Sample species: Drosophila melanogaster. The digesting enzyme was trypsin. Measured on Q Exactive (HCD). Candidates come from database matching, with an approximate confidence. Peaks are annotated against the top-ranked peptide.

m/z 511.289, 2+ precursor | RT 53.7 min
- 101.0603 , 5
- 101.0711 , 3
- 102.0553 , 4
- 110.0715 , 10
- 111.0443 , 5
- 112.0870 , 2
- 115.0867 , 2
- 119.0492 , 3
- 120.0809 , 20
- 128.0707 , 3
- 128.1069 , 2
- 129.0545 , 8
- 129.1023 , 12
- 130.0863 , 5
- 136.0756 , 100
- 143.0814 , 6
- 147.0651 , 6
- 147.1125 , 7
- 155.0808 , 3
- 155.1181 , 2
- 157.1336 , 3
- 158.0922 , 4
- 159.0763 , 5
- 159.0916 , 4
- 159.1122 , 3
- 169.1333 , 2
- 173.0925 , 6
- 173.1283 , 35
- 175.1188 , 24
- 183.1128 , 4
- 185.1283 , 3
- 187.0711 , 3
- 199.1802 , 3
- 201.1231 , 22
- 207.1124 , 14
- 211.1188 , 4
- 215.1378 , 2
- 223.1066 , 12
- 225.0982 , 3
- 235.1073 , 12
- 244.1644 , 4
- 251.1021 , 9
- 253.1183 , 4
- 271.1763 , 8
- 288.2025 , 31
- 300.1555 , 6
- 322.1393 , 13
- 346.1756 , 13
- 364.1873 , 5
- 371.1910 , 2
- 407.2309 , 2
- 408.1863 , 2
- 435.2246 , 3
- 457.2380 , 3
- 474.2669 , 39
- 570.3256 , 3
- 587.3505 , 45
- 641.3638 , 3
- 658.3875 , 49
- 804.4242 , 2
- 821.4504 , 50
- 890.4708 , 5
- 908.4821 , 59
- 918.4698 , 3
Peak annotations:
m/z 175.1188: y1
m/z 288.2025: y2
m/z 474.2669: y4
m/z 587.3505: y5
m/z 658.3875: y6
m/z 821.4504: y7
m/z 908.4821: y8
m/z 201.1231: b2
m/z 364.1873: b3
m/z 435.2246: b4
m/z 158.0922: y1-NH3
m/z 271.1763: y2-NH3
m/z 457.2380: y4-NH3
m/z 570.3256: y5-NH3
m/z 641.3638: y6-NH3
m/z 804.4242: y7-NH3
m/z 890.4708: y8-H2O
m/z 183.1128: b2-H2O
m/z 346.1756: b3-H2O
m/z 173.1283: a2
m/z 407.2309: a4
m/z 157.1336: int. AL-CO
m/z 159.0763: int. GE-CO
m/z 185.1283: int. AL
m/z 187.0711: int. GE
m/z 207.1124: int. YA-CO
m/z 223.1066: int. SY-CO
m/z 235.1073: int. YA
m/z 251.1021: int. SY
m/z 300.1555: int. LGE
m/z 322.1393: int. SYA
m/z 371.1910: int. ALGE
m/z 102.0553: Imm-E
m/z 112.0870: Imm-R-NH3
m/z 136.0756: Imm-Y
Peptide call: ISYALGEIR
Confidence in the match: almost certain, 99%
Modifications: none
Molecular formula: C46H76N12O14
Theoretical neutral mass: 1020.5604 Da
Explained intensity: 81%
Backbone bonds with an ion: 7 of 8
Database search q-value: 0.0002
Source protein: QKR58E-1 (qkr58E-1, O44435)
Position in protein: 201-209
Protein's organism: Drosophila melanogaster